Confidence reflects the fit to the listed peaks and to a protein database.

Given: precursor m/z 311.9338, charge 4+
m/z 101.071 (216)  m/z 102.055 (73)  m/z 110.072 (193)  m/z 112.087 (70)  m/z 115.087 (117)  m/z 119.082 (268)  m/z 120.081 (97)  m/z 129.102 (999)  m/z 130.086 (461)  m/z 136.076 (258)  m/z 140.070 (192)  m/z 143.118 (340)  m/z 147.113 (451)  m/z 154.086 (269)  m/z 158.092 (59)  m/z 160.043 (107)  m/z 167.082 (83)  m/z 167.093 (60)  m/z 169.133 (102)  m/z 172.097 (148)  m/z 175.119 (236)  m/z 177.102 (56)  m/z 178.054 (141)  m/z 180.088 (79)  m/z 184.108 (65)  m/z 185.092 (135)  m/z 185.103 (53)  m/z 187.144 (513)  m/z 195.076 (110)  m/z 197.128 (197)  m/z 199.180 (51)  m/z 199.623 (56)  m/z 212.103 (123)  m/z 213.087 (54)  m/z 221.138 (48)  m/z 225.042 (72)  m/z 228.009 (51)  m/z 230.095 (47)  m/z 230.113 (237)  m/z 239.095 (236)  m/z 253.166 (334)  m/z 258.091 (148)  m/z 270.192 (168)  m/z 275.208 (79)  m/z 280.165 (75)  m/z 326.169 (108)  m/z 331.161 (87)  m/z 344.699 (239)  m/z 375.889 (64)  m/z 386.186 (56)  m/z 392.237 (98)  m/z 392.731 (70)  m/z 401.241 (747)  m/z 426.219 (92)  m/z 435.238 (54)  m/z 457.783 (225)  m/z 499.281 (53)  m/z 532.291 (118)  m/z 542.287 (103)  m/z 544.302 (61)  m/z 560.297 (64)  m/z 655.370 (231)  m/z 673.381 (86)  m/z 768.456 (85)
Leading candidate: TQTIIRPC[+57.0215]KK
Confidence: 99%
Modified residues: carbamidomethylation on C8
Chemical formula: C53H97N17O15S
Intensity explained: 42%
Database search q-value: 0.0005
Neutral mass: 1243.706 Da
Fragment ions: 101.07 (Q immonium), 112.09 (R-17 immonium), 129.10 (y1-18), 130.09 (y1-17), 147.11 (y1), 212.10 (b2-18), 213.09 (b2-17), 230.11 (b2), 275.21 (y2), 331.16 (b3), 344.70 (y5^2+), 386.19 (PC[+57.0215]K internal), 392.73 (y6-17^2+), 401.24 (y6^2+), 435.24 (y3), 457.78 (y7^2+), 532.29 (y4), 542.29 (RPC[+57.0215]K internal)

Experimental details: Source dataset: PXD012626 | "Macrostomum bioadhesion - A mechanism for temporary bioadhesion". Species of origin: Macrostomum lignano. Sample conditions: strain: DV1; material: adhesive footprints. Digestion of the proteins employed trypsin. Instrument: Q Exactive; fragmentation: HCD.